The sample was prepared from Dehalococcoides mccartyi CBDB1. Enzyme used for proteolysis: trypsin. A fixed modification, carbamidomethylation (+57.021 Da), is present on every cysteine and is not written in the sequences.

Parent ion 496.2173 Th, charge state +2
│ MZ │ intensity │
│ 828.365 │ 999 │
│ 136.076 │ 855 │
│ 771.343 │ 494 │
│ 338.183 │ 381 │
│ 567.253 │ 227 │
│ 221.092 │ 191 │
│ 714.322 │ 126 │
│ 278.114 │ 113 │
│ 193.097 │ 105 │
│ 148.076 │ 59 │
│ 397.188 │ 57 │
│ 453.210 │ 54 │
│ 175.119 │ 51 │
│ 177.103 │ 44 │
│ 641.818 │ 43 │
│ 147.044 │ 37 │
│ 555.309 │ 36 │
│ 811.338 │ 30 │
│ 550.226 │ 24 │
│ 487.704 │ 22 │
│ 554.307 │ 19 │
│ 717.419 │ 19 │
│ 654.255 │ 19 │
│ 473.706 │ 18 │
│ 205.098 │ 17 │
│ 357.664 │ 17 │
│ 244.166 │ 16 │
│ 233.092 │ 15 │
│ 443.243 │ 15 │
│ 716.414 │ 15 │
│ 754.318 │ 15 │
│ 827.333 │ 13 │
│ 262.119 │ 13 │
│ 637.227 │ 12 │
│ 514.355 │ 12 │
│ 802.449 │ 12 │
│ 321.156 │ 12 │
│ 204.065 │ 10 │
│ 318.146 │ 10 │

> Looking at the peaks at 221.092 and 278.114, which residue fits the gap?
With a residue mass of 57.021, glycine (G) matches the gap of 57.022.

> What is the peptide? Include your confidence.
YGGFNDYR
How sure: near certain
Not ruled out: none

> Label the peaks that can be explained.
immonium Y: 136.076
y1: 175.119
internal-GF-CO: 177.103
a2: 193.097
internal-GF: 205.098
b2: 221.092
internal-FN: 262.119
b3: 278.114
y2-NH3: 321.156
y2: 338.183
y5^2+: 357.664
y3: 453.210
p-NH3^2+: 487.704
y4-NH3: 550.226
y4: 567.253
b6-NH3: 637.227
b6: 654.255
y5: 714.322
y6-NH3: 754.318
y6: 771.343
y7-NH3: 811.338
y7: 828.365

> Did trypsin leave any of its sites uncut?
Zero.

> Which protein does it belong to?
Chorismate synthase (aroC, Q3ZZI6), residues 114 to 121.